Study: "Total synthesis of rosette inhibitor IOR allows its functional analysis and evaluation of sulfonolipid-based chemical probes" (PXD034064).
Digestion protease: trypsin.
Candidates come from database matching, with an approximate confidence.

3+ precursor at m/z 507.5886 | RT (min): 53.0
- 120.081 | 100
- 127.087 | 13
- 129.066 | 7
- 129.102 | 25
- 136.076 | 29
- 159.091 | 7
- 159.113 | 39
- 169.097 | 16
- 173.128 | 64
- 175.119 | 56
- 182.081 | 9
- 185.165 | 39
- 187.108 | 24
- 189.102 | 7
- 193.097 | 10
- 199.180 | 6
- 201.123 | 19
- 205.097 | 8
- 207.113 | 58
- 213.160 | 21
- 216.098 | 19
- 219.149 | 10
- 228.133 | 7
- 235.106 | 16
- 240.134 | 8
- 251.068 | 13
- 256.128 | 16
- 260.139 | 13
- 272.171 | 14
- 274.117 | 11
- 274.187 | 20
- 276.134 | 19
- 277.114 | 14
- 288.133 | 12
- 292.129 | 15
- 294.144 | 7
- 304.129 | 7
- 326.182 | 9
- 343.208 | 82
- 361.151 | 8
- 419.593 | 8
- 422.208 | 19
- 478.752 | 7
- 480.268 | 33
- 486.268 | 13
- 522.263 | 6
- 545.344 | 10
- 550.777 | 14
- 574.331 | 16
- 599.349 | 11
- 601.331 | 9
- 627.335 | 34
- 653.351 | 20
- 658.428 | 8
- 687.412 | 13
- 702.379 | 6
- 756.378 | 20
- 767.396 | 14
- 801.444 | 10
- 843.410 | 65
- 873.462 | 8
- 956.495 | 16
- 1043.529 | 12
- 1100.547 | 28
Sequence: VSSFGSLSEFHPAR
How sure: 99%
Runners-up: none close
Mods: none
Mass error: +1.3 ppm
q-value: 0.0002
Residues whose order the peaks leave open: V1-S2, S3-F4, P12-A13
Ion assignments:
- 120.081 | 100 [F immonium]
- 127.087 | 13 [none]
- 129.066 | 7 [none]
- 129.102 | 25 [none]
- 136.076 | 29 [none]
- 159.091 | 7 [none]
- 159.113 | 39 [a2]
- 169.097 | 16 [b2-H2O]
- 173.128 | 64 [internal-SL-CO]
- 175.119 | 56 [y1]
- 182.081 | 9 [none]
- 185.165 | 39 [none]
- 187.108 | 24 [b2]
- 189.102 | 7 [none]
- 193.097 | 10 [none]
- 199.180 | 6 [none]
- 201.123 | 19 [internal-SL]
- 205.097 | 8 [internal-FG]
- 207.113 | 58 [internal-SF-CO]
- 213.160 | 21 [none]
- 216.098 | 19 [none]
- 219.149 | 10 [none]
- 228.133 | 7 [none]
- 235.106 | 16 [internal-SF]
- 240.134 | 8 [none]
- 251.068 | 13 [none]
- 256.128 | 16 [b3-H2O]
- 260.139 | 13 [none]
- 272.171 | 14 [none]
- 274.117 | 11 [internal-SFG-H2O]
- 274.187 | 20 [none]
- 276.134 | 19 [none]
- 277.114 | 14 [none]
- 288.133 | 12 [none]
- 292.129 | 15 [internal-SFG]
- 294.144 | 7 [none]
- 304.129 | 7 [none]
- 326.182 | 9 [y3-NH3]
- 343.208 | 82 [y3]
- 361.151 | 8 [none]
- 419.593 | 8 [none]
- 422.208 | 19 [y7++]
- 478.752 | 7 [y8++]
- 480.268 | 33 [y4]
- 486.268 | 13 [none]
- 522.263 | 6 [y9++]
- 545.344 | 10 [none]
- 550.777 | 14 [y10++]
- 574.331 | 16 [none]
- 599.349 | 11 [none]
- 601.331 | 9 [none]
- 627.335 | 34 [y5]
- 653.351 | 20 [none]
- 658.428 | 8 [none]
- 687.412 | 13 [none]
- 702.379 | 6 [none]
- 756.378 | 20 [y6]
- 767.396 | 14 [none]
- 801.444 | 10 [none]
- 843.410 | 65 [y7]
- 873.462 | 8 [none]
- 956.495 | 16 [y8]
- 1043.529 | 12 [y9]
- 1100.547 | 28 [y10]